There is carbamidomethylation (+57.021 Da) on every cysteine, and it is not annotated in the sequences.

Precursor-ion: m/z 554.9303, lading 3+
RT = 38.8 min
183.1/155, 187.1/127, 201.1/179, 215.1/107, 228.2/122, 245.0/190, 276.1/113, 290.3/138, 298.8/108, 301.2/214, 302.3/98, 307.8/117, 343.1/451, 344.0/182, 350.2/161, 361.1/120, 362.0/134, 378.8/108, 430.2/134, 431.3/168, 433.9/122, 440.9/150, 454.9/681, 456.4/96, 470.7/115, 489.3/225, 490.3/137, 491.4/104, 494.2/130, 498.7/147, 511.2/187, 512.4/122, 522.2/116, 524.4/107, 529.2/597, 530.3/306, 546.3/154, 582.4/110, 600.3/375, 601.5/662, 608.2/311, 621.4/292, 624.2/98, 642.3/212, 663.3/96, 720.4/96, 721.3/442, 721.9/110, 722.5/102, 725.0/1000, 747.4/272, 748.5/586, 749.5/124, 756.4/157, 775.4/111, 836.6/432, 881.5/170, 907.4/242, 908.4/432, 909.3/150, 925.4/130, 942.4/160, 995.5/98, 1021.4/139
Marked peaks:
ion	m/z
y2	276.1
y4	494.2
y5	608.2
y6	721.3
y8	907.4
y9	1021.4
b3²⁺	201.1
b4	529.2
b5	642.3
b6	756.4
b6²⁺	378.8
b8	942.4
y9²⁺ or b4-H2O	511.2
Best match: ERDQLNADLNSMEK, 99%
Modifications: none; Molecular formula: C66H111N21O27S; Mass error: +0.7 ppm; Bond coverage: 8 of 13; Protein's organism: Mus musculus; Residues whose order the peaks leave open: E1-D3, A7-D8, S11-M12, E13-K14

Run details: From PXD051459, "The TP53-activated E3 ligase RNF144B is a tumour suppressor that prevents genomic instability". The material is from Mus musculus. Sample details: material: oncogene-expressing (E1A, HRas G12V) mouse embryonic fibroblasts; genotype: Rnf144b knockdown (shRNA); medium: DMEM with 10% FBS. Enzyme used for proteolysis: trypsin. The spectra come from Orbitrap Eclipse, and fragmentation was by HCD. The fragment scans are low resolution (about ±0.5 m/z).